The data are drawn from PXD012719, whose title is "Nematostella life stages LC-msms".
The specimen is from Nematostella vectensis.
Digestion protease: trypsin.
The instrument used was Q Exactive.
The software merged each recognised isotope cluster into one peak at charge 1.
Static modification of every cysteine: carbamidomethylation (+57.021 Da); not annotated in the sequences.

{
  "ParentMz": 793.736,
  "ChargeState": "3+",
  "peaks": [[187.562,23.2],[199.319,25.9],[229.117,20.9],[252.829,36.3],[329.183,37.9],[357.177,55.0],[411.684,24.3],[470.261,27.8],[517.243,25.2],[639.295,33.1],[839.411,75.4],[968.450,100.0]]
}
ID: GADLIIQMEIDLVESLCGFQK (confidence 0.90)
Calculated mass: 2378.1862 Da
Bond coverage: 5 of 20
Species: Nematostella vectensis
Observed mass: 2378.186 Da
Residues whose order the peaks leave open: G1-L4, I6-V13, S15-L16, C17-K21
Assignments:
639.295 → y5
839.411 → y7 +SL
968.450 → y8 +E
357.177 → b4
470.261 → b5 +I
329.183 → a4
229.117 → internal DL